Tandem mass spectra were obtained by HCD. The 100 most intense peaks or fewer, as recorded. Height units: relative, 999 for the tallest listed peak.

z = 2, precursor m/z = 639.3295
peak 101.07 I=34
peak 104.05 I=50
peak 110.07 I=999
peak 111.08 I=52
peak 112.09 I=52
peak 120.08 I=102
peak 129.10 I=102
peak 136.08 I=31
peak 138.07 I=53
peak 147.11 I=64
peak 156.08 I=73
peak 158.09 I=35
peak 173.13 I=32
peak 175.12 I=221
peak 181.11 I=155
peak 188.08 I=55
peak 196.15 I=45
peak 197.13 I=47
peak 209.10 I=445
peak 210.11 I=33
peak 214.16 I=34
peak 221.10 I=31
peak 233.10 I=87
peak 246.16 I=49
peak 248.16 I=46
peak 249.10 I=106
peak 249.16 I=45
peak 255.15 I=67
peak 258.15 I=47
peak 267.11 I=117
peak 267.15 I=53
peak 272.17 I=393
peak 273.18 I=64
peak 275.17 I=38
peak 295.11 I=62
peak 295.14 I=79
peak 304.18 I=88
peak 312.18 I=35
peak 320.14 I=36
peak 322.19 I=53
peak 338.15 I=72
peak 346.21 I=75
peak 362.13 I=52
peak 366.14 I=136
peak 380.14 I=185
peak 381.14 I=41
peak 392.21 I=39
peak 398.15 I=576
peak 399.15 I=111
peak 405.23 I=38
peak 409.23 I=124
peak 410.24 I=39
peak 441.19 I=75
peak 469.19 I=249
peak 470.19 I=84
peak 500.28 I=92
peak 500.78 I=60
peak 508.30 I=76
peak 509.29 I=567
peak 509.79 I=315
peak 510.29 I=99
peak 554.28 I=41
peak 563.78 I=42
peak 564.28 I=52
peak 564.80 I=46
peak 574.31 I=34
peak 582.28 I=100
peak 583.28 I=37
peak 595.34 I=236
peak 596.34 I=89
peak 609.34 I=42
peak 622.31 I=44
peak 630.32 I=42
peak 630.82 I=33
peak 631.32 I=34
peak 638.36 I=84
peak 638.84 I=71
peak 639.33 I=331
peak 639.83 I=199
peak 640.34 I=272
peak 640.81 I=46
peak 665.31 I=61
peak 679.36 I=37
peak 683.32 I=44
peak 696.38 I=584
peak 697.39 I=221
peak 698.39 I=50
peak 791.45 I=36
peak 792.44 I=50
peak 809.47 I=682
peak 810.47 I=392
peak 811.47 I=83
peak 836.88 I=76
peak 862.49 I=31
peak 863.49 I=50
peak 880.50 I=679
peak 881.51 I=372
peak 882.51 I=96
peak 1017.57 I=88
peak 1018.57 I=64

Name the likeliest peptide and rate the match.
MEHALTSVHPR
Conf.: firm
Other possibilities: none

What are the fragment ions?
104.05  imm(M)
110.07  imm(H)
111.08  imm(H) iso1
112.09  imm(R-NH3)
158.09  y1-NH3+
175.12  y1+
181.11  int(HA-CO)
209.10  int(HA)
210.11  int(HA) iso1
233.10  a2+
249.10  int(EH-H2O)
255.15  y2-NH3+
267.11  int(EH)
272.17  y2+
273.18  y2+ iso1
320.14  int(EHA-H2O)
322.19  int(HAL)
338.15  int(EHA)
380.14  b3-H2O+
381.14  b3-H2O+ iso1
392.21  y3-NH3+
398.15  b3+
399.15  b3+ iso1
409.23  y3+
410.24  y3+ iso1
441.19  a4+
469.19  b4+
470.19  b4+ iso1
500.28  y9-H2O++
500.78  y9-H2O++ iso1
508.30  y4+
509.29  y9++
509.79  y9++ iso1
510.29  y9++ iso2
554.28  a5+
564.80  y10-H2O++
582.28  b5+
583.28  b5+ iso1
595.34  y5+
596.34  y5+ iso1
630.32  p-H2O++
630.82  p-NH3++
631.32  p-NH3++ iso1
639.33  p++
639.83  p++ iso1
665.31  b6-H2O+
679.36  y6-NH3+
683.32  b6+
696.38  y6+
697.39  y6+ iso1
698.39  y6+ iso2
791.45  y7-H2O+
792.44  y7-NH3+
809.47  y7+
810.47  y7+ iso1
811.47  y7+ iso2
862.49  y8-H2O+
863.49  y8-NH3+
880.50  y8+
881.51  y8+ iso1
882.51  y8+ iso2
1017.57  y9+
1018.57  y9+ iso1

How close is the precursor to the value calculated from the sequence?
Error in ppm: +7.7 (calculated m/z 639.3246).

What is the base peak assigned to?
m/z 110.07 is due to imm(H), that is, the immonium ion of histidine.

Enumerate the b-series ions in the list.
b3, b4, b5 and b6.